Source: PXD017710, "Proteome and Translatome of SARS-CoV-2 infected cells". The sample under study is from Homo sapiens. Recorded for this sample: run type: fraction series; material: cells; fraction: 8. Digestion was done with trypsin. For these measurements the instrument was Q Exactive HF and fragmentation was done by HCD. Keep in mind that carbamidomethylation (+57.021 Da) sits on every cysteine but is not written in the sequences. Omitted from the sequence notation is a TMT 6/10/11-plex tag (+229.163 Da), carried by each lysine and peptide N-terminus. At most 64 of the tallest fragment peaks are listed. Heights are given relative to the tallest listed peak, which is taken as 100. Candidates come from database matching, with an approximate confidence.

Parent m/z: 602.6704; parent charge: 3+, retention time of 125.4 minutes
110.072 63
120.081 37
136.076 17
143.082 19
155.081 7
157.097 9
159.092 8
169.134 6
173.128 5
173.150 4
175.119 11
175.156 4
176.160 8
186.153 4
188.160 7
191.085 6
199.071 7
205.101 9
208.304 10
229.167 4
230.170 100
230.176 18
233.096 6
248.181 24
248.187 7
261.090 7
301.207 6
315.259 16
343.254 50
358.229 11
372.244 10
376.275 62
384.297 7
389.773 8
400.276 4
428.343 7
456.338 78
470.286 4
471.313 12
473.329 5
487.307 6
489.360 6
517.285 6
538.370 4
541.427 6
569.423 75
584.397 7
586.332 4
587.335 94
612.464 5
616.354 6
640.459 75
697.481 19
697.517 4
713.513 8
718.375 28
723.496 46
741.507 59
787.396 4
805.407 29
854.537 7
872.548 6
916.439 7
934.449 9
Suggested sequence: LLLATMESMN(-17.03)GGK
Chance of being right: 0.70
Other candidates: none
Peak identities:
205.10 int(TM-28)
230.17 cleaved tag
233.10 int(TM)
261.09 int(ME)
315.26 a_1
343.25 b_1
376.28 y_1
428.34 a_2
456.34 b_2
541.43 a_3
569.42 b_3
587.34 y_4
612.46 a_4
640.46 b_4
713.51 a_5
718.38 y_5
723.50 b_5-18
741.51 b_5
787.40 y_6-18
805.41 y_6
854.54 b_6-18
872.55 b_6
916.44 y_7-18
934.45 y_7